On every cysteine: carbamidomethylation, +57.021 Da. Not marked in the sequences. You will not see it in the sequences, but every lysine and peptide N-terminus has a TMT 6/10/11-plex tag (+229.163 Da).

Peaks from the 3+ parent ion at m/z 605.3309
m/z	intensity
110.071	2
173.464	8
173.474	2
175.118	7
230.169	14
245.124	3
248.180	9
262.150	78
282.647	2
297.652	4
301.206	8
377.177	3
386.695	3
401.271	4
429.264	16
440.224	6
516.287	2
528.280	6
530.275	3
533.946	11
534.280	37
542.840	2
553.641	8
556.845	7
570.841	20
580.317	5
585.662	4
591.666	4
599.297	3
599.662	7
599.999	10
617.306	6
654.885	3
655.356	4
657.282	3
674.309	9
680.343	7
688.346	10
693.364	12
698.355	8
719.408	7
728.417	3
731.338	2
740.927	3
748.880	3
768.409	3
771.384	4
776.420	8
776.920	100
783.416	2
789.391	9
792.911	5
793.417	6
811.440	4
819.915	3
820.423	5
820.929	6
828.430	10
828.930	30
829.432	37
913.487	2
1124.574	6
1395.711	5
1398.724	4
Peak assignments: 175.118 y1+, 230.169 tag ion, 245.124 y2-NH3+, 262.150 y2+, 301.206 b1+, 377.177 y3+, 401.271 a2+, 429.264 b2+, 516.287 y7++, 570.841 b6++, 580.317 y8++, 654.885 b8++, 655.356 b4+, 657.282 y6-NH3+, 674.309 y6+, 693.364 y10++, 719.408 b9++, 748.880 y11-NH3++, 768.409 b10-NH3++, 776.920 b10++, 783.416 b5+
Candidate: AQPEQKPAEDSR, very high, 99%
Mods: only the fixed ones
Calculated monoisotopic mass: 1812.9736 Da
Error: -1.5 ppm
Share of listed intensity explained: 49%
Backbone bonds with an ion: 9 of 11
Organism: Chaetomium thermophilum
Order not fixed by the main ion series: P3-E4, P7-A8

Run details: The sample was sourced from Thermochaetoides thermophila. The sample: strain: CGMCC 3.17990; material: mycelium; medium: CCM medium; time: 3 days growth; temperature: 30, 50 and 55 °C mixed in one TMT set; fraction: 4. The sample was digested using trypsin. The mass spectrometer used was Q Exactive Plus, with HCD as the fragmentation method.